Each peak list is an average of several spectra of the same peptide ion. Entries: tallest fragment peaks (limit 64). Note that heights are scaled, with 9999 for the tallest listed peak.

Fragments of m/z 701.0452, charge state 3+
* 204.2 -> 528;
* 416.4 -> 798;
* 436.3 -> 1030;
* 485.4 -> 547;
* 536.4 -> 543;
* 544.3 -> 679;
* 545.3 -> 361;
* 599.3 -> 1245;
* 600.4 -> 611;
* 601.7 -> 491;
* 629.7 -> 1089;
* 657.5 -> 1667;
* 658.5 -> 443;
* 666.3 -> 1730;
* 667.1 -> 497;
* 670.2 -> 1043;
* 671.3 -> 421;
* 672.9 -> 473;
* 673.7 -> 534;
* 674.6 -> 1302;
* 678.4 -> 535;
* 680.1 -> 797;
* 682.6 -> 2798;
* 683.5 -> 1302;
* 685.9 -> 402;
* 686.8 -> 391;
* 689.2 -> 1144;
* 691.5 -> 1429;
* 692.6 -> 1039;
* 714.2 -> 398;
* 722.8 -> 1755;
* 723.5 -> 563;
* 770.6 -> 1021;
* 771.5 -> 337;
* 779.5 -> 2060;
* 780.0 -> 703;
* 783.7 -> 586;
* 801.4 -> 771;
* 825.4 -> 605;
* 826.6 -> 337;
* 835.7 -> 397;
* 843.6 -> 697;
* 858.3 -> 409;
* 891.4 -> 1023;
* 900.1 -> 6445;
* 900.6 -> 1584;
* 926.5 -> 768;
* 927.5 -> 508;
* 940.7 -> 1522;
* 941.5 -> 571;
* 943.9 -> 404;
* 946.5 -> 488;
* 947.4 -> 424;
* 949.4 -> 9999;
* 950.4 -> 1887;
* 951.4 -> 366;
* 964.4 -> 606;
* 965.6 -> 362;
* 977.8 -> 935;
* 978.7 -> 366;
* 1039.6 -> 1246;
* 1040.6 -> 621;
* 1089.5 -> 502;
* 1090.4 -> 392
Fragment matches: 204.2 = y2 | 416.4 = y4 | 544.3 = y5 | 657.5 = y6 | 770.6 = y7 | 1089.5 = b9 | 666.3 = b11++ | 722.8 = b12++ | 779.5 = b13++ | 843.6 = b14++ | 900.1 = b15++ | 949.4 = b16++ | 940.7 = b16-H2O++ | 658.5 = y6 M+1 | 771.5 = y7 M+1 | 1090.4 = b9 M+1
Leading candidate: QIIQQEDSM[+15.9949]LEIIQLVGK, probability 90%
Monoisotopic mass: 2100.1137 Da; Explained intensity: 45%; Bonds covered: 7 of 17; Protein match: V-type proton ATPase catalytic subunit A (vma1, P31406); Position in protein: 489-506; Species: Schizosaccharomyces pombe; Stretches of unproven order: Q1-M9, L10-E11, G17-K18

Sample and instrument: Sampled organism(s): Schizosaccharomyces pombe. Fragment ions were generated by CID. Low-resolution MS/MS; allow 0.5 m/z on fragment masses.